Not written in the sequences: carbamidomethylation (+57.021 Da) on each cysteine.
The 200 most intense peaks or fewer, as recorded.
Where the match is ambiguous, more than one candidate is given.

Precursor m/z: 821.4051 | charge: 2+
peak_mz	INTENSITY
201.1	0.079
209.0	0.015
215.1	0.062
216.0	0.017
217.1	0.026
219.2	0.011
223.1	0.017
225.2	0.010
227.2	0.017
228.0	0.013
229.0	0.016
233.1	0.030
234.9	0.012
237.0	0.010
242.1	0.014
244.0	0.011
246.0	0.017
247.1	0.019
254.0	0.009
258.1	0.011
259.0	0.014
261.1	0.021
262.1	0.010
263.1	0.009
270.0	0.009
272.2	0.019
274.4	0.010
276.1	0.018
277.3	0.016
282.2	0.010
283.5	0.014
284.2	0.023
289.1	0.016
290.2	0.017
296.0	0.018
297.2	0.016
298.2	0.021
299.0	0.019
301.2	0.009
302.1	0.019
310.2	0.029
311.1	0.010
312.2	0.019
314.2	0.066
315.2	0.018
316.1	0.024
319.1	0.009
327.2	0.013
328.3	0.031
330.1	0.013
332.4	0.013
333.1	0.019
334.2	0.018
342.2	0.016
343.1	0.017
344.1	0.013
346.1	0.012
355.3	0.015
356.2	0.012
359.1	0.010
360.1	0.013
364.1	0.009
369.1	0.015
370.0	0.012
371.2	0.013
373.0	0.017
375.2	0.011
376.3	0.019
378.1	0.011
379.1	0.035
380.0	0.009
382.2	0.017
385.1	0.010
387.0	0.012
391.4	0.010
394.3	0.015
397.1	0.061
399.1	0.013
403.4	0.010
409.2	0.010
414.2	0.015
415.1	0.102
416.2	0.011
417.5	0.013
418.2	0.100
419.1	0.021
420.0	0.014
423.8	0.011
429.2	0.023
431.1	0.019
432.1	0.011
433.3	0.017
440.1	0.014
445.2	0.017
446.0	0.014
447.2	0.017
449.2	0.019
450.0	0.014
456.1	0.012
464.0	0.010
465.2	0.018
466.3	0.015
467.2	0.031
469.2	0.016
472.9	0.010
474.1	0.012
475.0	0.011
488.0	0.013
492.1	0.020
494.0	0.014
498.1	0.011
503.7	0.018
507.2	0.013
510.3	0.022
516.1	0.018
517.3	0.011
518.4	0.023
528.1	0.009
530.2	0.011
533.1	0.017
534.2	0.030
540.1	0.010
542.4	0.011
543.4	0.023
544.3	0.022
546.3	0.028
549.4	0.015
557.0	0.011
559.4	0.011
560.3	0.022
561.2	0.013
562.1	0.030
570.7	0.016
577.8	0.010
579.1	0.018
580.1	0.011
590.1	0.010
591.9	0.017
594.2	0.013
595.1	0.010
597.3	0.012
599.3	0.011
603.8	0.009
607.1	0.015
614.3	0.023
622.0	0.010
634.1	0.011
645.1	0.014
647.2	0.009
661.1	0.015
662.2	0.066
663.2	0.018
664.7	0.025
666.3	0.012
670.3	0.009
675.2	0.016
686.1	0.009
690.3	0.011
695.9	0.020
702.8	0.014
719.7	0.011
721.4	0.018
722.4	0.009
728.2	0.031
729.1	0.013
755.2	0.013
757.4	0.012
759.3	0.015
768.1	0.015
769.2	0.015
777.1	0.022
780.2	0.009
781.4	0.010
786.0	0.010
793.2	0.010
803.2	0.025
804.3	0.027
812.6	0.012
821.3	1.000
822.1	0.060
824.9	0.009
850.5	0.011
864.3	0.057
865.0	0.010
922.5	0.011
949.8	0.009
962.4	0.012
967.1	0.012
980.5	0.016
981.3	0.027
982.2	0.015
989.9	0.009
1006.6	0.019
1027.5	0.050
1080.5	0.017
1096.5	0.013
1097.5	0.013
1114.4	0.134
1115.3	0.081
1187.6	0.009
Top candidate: SLLTLSYSDEDKDR
Match confidence: 0.99
Formula: C69H112N18O28
Precursor mass error: +3.8 ppm
Explained intensity: 19%
Bonds covered: 9 of 13
Protein: Teichuronic acid biosynthesis protein TuaF (tuaF, O32269)
Location: 102-115
Protein's organism: Bacillus subtilis
Measured neutral mass: 1640.796 Da
Fragment ions: 201.1 = b2 | 290.2 = y2 | 314.2 = b3 | 397.1 = b4-H2O | 415.1 = b4 | 416.2 = b4 isotope | 418.2 = y3 | 419.1 = y3 isotope | 510.3 = b5-H2O | 662.2 = y5 | 663.2 = y5 isotope | 864.3 = y7 | 980.5 = b9 | 1027.5 = y8 | 1114.4 = y9 | 1115.3 = y9 isotope

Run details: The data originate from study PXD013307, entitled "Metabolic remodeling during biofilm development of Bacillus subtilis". The sample under study is from Bacillus subtilis subsp. subtilis NCIB 3610 = ATCC 6051 = DSM 10. enzyme=trypsin. Fragmentation type: HCD. Fragments were measured at unit resolution, so match them within 0.5 m/z.